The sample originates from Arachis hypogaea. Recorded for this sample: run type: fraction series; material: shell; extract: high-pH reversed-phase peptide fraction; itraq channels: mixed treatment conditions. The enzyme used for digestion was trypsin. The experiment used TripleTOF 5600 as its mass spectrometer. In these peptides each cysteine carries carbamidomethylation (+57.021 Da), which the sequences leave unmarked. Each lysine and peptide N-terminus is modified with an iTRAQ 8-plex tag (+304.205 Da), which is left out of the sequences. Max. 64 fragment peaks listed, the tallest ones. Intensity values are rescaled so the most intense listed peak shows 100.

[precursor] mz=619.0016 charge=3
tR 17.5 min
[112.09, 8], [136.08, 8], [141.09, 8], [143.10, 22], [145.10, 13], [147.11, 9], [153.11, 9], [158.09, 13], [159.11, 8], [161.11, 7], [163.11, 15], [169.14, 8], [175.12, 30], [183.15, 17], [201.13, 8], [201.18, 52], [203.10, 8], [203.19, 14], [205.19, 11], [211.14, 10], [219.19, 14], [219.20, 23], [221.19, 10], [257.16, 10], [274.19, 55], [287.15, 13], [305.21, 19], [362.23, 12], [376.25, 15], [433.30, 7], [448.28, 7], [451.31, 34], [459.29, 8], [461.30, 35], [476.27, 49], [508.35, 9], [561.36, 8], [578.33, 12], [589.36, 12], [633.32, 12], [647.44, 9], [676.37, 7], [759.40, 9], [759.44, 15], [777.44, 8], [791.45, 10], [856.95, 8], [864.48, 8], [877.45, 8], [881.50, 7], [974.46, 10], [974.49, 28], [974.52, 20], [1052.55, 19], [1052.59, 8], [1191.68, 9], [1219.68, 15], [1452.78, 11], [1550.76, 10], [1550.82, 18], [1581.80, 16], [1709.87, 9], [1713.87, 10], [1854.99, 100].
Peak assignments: 175.12 y1 | 274.19 y2 | 633.32 y5 | 877.45 y7 | 974.49 y8 | 376.25 b1 | 578.33 b3 | 881.50 b5 | 1452.78 b10 | 1581.80 b11 | 158.09 y1-NH3 | 257.16 y2-NH3 | 459.29 b2-H2O | 864.48 b5-NH3 | 305.21 intact tag
Assignment: ATTFRPIMTEEVR (very high)
Chemical formula: C74[13C]7H135N22[15N]O24S | Calculated monoisotopic mass: 1853.9976 Da | Mass error: -7.9 ppm | Precursor neutral mass: 1853.983 Da | Residues whose order the peaks leave open: F4-R5, I7-M8, T9-E10